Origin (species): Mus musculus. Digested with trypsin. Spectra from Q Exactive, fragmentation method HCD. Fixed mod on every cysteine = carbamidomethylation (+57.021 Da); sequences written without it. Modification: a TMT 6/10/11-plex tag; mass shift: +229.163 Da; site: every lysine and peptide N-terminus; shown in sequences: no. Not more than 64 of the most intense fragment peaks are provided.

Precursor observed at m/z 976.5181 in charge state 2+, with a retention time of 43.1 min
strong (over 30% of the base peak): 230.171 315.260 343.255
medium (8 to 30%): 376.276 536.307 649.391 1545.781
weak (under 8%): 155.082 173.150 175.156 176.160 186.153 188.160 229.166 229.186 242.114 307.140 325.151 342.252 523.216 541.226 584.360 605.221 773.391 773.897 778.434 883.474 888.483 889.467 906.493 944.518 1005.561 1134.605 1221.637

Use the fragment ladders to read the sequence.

The precursor ion at m/z 976.5181 carries charge 2+, so its neutral mass is 1951.022 Da.

y ladder, read from the C-terminal end, beginning with water plus a proton (19.018):
y1 376.276: +357.258 = K(+229.16)
y2 536.307: +160.031 = C(+57.02)
y3 649.391: +113.084 = L/I
y4 778.434: +129.043 = E
y5 906.493: +128.059 = Q
y6 1005.561: +99.068 = V
y7 1134.605: +129.044 = E
y8 1221.637: +87.032 = S
Last y ion to MH+: 730.39 = unidentified residues

b ions: N-terminus first, starting mass one proton (1.007):
b1 343.255: +342.248 = L/I with the terminal +229.16
b(n) 584.360: +241.105 = unidentified residues

Joining the ladders at b 584.360 and y 1221.637: 147.04 = M(+15.99)

That gives L(241.105 Da)M[+15.9949]SEVQELCK; these steps do not settle the rest. Any L could be I.

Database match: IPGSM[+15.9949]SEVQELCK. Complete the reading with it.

- PGS: calculated 241.106, observed 241.105
Total: 1951.016 Da calculated, 1951.022 Da from the precursor.

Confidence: very likely
Peak identities:
* 230.17 = intact tag
* 315.26 = a1
* 343.26 = b1
* 536.31 = y2
* 376.28 = y1
* 649.39 = y3
* 1545.78 = y12-CH4SO
* 944.52 = prec-CH4SO^2
* 906.49 = y5
* 778.43 = y4
* 1005.56 = y6
* 889.47 = y5-NH3
* 242.11 = internal-PGS
* 155.08 = internal-PG
* 584.36 = b4
* 1221.64 = y8
* 883.47 = b7-CH4SO
* 1134.61 = y7
* 888.48 = y5-H2O
* 605.22 = internal-PGSM[+15.9949]SE